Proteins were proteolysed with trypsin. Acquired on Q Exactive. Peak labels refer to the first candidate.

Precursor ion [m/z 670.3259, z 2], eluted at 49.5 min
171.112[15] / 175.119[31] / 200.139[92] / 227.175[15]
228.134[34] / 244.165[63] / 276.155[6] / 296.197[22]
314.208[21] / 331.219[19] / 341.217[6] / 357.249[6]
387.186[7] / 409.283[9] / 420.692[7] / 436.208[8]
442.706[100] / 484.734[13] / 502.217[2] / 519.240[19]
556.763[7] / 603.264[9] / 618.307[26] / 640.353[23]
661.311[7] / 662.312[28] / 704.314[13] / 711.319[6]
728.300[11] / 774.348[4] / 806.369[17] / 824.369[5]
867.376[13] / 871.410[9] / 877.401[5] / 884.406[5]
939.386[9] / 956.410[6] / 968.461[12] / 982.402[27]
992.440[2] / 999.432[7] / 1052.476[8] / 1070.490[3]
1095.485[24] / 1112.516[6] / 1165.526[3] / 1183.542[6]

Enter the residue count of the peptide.
It contains 10 residues.

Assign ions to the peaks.
175.119: y1
200.139: a2
227.175: int IL
228.134: b2
331.219: y2
341.217: b3
442.706: y6++
556.763: y8++
603.264: y4-NH3
661.311: p-H2O++
704.314: y5-NH3
867.376: y6-NH3
884.406: y6
982.402: y7-NH3
999.432: y7
1095.485: y8-NH3
1112.516: y8
1165.526: b9

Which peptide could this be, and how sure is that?
NILDYTC[Carbamidomethyl]ERR, 99%

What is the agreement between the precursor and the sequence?
The m/z should be 670.3248 in theory, so the error is +1.7 ppm.

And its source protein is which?
Complement C3 isoform X1 (LOC106564830, A0A1S3L7F1), residues 693 to 702; it is shared, with other genes numbering 1.

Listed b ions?
b2, b3 and b9.